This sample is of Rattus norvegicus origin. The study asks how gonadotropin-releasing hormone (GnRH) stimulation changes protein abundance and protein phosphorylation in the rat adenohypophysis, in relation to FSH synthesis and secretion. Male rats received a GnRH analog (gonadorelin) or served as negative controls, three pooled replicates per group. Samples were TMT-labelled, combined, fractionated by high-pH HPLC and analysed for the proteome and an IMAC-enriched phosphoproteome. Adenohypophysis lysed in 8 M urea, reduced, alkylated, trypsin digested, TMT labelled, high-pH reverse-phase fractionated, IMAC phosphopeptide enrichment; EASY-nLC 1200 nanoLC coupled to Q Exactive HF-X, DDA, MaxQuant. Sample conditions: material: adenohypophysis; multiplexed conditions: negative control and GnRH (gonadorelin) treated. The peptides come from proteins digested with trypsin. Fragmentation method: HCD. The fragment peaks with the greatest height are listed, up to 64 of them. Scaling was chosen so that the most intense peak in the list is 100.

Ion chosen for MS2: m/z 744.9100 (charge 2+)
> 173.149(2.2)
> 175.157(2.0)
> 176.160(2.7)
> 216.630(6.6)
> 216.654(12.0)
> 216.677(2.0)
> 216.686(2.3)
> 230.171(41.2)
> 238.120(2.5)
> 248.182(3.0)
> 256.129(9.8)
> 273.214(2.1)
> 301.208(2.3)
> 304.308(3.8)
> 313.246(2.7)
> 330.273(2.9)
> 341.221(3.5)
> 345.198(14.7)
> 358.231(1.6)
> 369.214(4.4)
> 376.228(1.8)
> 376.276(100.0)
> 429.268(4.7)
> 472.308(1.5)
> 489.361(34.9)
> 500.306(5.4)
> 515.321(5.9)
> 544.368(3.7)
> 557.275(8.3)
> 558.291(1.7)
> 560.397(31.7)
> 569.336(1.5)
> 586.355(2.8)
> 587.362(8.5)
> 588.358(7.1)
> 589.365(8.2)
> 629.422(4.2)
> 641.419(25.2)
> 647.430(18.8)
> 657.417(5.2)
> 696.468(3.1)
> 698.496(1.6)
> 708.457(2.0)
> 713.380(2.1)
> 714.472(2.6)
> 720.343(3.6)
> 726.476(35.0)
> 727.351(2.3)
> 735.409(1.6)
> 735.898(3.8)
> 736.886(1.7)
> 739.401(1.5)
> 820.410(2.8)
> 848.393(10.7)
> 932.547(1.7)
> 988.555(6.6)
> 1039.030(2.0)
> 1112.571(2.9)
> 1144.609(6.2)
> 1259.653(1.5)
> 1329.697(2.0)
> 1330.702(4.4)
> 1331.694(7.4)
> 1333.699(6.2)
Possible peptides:
  (+229.16)-DPDYQPPAK(+229.16) - near certain
Modifications: a TMT 6/10/11-plex tag on the N-terminus and a TMT 6/10/11-plex tag on K9 | Calculated monoisotopic mass: 1487.8026 Da | Error: +1.9 ppm | Share of listed intensity explained: 43% | From protein: Transcriptional repressor CTCF (Ctcf, Q9R1D1) | Order taken from the database: P2-D3, P7-A8
Peak assignments: 376.28 is y1+ +K(+229.16), 544.37 is y3+ +PA, 641.42 is y4+ +P, 932.55 is y6+ +YQ, 1144.61 is y8+ +PD, 345.20 is b1+ +(+229.16)-D, 557.28 is b3+ +PD, 720.34 is b4+ +Y, 848.39 is b5+ +Q, 820.41 is a5+, 735.90 is precursor-H2O++, 230.17 is cleaved tag